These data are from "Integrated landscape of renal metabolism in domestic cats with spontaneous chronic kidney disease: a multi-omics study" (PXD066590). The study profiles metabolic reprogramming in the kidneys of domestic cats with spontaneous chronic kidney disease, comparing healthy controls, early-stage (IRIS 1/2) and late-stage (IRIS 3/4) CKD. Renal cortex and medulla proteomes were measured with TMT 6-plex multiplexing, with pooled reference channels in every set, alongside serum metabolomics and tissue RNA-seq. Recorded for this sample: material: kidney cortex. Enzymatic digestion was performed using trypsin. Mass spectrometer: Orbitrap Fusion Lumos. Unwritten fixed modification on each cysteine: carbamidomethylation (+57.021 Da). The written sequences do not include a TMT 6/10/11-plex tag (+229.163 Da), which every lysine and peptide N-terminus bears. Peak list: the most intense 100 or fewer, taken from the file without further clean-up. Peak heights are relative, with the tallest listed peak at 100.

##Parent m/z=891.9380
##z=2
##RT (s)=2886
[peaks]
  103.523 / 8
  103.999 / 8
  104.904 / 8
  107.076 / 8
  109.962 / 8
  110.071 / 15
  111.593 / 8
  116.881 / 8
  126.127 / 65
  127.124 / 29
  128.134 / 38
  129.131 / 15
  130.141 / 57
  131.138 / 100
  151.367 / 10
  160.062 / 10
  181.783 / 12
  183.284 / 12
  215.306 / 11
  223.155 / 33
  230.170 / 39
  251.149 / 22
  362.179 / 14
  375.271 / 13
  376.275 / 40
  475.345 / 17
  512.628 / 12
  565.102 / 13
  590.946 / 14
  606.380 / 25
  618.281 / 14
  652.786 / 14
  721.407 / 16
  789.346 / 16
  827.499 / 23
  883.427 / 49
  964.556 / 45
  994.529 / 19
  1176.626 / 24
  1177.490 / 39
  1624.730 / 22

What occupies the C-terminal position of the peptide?
Lysine, i.e. K.

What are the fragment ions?
y1 376.28, y2 475.35, y3 606.38, y4 721.41, y6 994.53, b3 618.28, b5 789.35, b8 1177.49, precursor-17^2+ 883.43, tag ion 230.17, tag reporter 126.13, tag reporter 127.12, tag reporter 128.13, tag reporter 129.13, tag reporter 130.14, tag reporter 131.14

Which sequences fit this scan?
CNNGNCIDMVK, 0.99

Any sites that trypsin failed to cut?
Missed cleavages: none.

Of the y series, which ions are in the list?
y1, y2, y3, y4 and y6.

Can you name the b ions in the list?
b3, b5 and b8.